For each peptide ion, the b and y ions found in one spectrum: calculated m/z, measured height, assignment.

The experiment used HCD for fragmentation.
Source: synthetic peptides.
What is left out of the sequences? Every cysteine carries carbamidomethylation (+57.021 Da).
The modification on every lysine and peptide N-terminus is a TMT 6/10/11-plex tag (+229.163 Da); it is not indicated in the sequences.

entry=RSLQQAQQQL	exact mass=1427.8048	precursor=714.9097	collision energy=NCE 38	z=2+
# mz,Abund,Ion
132.10,68,y1
260.16,125,y2
386.27,114,b1
388.22,45,y3
421.76,307,b5++
457.27,295,b6++
473.30,57,b2
521.30,886,b7++
585.33,1000,b8++
586.39,68,b3
649.36,545,b9++
714.45,205,b4
842.50,182,b5
913.54,250,b6
1041.60,352,b7
1169.66,159,b8

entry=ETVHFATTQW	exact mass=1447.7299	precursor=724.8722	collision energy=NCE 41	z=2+
# mz,Abund,Ion
205.10,40,y1
359.21,110,b1
422.23,110,b5++
457.75,60,b6++
460.26,420,b2
559.33,1000,b3
696.39,320,b4
843.46,40,b5
914.49,20,b6

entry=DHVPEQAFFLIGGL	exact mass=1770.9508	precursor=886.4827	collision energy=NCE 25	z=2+
# mz,Abund,Ion
189.12,20,y2
246.14,20,y3
359.23,70,y4
472.31,40,y5
482.26,30,b2
503.76,240,b7++
577.30,510,b8++
581.32,230,b3
619.38,30,y6
650.83,1000,b9++
678.38,10,b4
707.37,660,b10++
763.91,130,b11++
792.42,80,b12++
807.42,30,b5
820.94,50,b13++
935.48,30,b6
1006.52,50,b7
1153.58,40,b8
1191.64,20,y11
1300.65,40,b9
1413.74,30,b10

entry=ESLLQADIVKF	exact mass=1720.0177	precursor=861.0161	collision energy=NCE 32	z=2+
# mz,Abund,Ion
359.21,579,b1
446.24,421,b2
523.34,684,y2
559.33,631,b3
622.41,368,y3
672.41,579,b4
735.50,579,y4
778.48,1000,b10++
800.47,368,b5
850.52,211,y5
871.51,158,b6
921.56,263,y6
986.54,421,b7
1049.62,211,y7
1099.62,158,b8
1162.70,158,y8
1198.69,158,b9
1275.79,53,y9
1362.82,158,y10

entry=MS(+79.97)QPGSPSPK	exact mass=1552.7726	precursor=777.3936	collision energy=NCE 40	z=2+
# mz,Abund,Ion
361.21,370,b1
376.28,140,y1
449.76,10,y7++
473.33,1000,y2
528.21,30,b2
560.36,80,y3
656.27,20,b3
657.41,470,y4
744.45,100,y5
801.47,80,y6
898.52,420,y7
1026.58,10,y8

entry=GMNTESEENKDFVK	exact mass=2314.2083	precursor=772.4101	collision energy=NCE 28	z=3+
# mz,Abund,Ion
287.19,110,b1
376.28,450,y1
418.23,110,b2
475.34,120,y2
532.28,120,b3
547.85,120,y5++
604.87,420,y6++
622.41,630,y3
633.32,50,b4
669.40,290,y7++
733.92,60,y8++
737.44,160,y4
762.37,230,b5
777.43,330,y9++
789.90,250,b10++
841.95,90,y10++
847.41,1000,b11++
849.40,60,b6
892.48,90,y11++
920.94,150,b12++
949.50,110,y12++
970.48,160,b13++
978.44,90,b7
1015.02,50,y13++
1107.48,90,b8